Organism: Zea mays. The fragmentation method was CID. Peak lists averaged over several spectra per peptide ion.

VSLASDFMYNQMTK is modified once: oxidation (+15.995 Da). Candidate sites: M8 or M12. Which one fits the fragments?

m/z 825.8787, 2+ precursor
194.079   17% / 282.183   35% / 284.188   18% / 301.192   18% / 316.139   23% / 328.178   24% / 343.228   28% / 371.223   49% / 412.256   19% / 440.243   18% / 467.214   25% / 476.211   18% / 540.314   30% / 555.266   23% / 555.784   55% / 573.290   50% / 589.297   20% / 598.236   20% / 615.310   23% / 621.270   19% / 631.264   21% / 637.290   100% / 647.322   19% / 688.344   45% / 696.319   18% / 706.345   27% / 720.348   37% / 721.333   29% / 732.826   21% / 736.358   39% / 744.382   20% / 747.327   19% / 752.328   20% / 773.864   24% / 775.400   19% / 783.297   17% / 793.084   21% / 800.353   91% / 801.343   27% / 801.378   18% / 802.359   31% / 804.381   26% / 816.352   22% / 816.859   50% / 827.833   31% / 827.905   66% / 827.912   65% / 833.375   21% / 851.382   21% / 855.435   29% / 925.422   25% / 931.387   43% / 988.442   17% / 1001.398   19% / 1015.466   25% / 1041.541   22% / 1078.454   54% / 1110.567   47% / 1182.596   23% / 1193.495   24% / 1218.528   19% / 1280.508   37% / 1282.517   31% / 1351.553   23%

Evidence: y5 at 637.290, y6 at 800.353 and b8 at 851.382. Fits M12. Does not fit M8. The modified site is M12, giving VSLASDFMYNQM[+15.9949]TK.

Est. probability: 99%
Fragment matches:
m/z 637.290: y5
m/z 800.353: y6
m/z 931.387: y7
m/z 1078.454: y8
m/z 1193.495: y9
m/z 1280.508: y10
m/z 1351.553: y11
m/z 732.826: y12++
m/z 371.223: b4
m/z 573.290: b6
m/z 720.348: b7
m/z 851.382: b8
m/z 736.358: y6-CH4SO
m/z 282.183: b3-H2O
m/z 440.243: b5-H2O
m/z 555.266: b6-H2O
m/z 833.375: b8-H2O
m/z 343.228: a4
m/z 816.859: parent-H2O++